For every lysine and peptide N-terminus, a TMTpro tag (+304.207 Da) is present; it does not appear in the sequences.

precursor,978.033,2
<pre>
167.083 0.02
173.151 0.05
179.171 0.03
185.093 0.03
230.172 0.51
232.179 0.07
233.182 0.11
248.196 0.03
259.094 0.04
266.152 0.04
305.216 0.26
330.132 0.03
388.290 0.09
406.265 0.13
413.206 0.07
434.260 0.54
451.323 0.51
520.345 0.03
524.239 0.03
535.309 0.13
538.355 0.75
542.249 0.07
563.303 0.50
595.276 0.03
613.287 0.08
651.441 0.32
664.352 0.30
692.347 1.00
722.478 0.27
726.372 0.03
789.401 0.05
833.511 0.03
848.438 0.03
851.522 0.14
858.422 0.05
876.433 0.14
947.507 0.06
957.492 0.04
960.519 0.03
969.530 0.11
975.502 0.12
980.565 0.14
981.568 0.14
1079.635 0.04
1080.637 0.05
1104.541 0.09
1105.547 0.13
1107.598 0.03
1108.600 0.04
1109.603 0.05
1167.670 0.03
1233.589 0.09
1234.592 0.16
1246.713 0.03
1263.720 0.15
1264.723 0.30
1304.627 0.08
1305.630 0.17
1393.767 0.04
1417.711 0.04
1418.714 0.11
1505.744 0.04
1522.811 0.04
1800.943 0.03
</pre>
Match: EEEPSVEEALSK
Match probability: 0.99
Mods: only the fixed ones; Cleavages seen: 11 of 11; Source protein: Beta-adducin (Add2, Q9QYB8); Neutral mass: 1954.051 Da; Residues the ladder does not order: none
Assignments:
<pre>
167.083 0.02 (internal-PS-H2O)
173.151 0.05 (?)
179.171 0.03 (?)
185.093 0.03 (internal-PS)
230.172 0.51 (?)
232.179 0.07 (?)
233.182 0.11 (?)
248.196 0.03 (?)
259.094 0.04 (internal-EE)
266.152 0.04 (?)
305.216 0.26 (whole tag)
330.132 0.03 (internal-EEA)
388.290 0.09 (?)
406.265 0.13 (a1)
413.206 0.07 (internal-EPSV)
434.260 0.54 (b1)
451.323 0.51 (y1)
520.345 0.03 (y2-H2O)
524.239 0.03 (?)
535.309 0.13 (a2)
538.355 0.75 (y2)
542.249 0.07 (internal-PSVEE)
563.303 0.50 (b2)
595.276 0.03 (?)
613.287 0.08 (internal-PSVEEA)
651.441 0.32 (y3)
664.352 0.30 (a3)
692.347 1.00 (b3)
722.478 0.27 (y4)
726.372 0.03 (?)
789.401 0.05 (b4)
833.511 0.03 (y5-H2O)
848.438 0.03 (a5)
851.522 0.14 (y5)
858.422 0.05 (b5-H2O)
876.433 0.14 (b5)
947.507 0.06 (a6)
957.492 0.04 (b6-H2O)
960.519 0.03 (?)
969.530 0.11 (?)
975.502 0.12 (b6)
980.565 0.14 (y6)
981.568 0.14 (y6 isotope)
1079.635 0.04 (y7)
1080.637 0.05 (y7 isotope)
1104.541 0.09 (b7)
1105.547 0.13 (?)
1107.598 0.03 (?)
1108.600 0.04 (?)
1109.603 0.05 (?)
1167.670 0.03 (?)
1233.589 0.09 (b8)
1234.592 0.16 (?)
1246.713 0.03 (?)
1263.720 0.15 (y9)
1264.723 0.30 (?)
1304.627 0.08 (b9)
1305.630 0.17 (?)
1393.767 0.04 (?)
1417.711 0.04 (b10)
1418.714 0.11 (?)
1505.744 0.04 (?)
1522.811 0.04 (?)
1800.943 0.03 (?)
</pre>

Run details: The biological material was derived from Mus musculus. Conditions of this sample: run type: fraction series; material: hippocampus; fraction: 20. Proteins were proteolysed with trypsin. Fragmentation was carried out by HCD, with Orbitrap Exploris 480 as the instrument.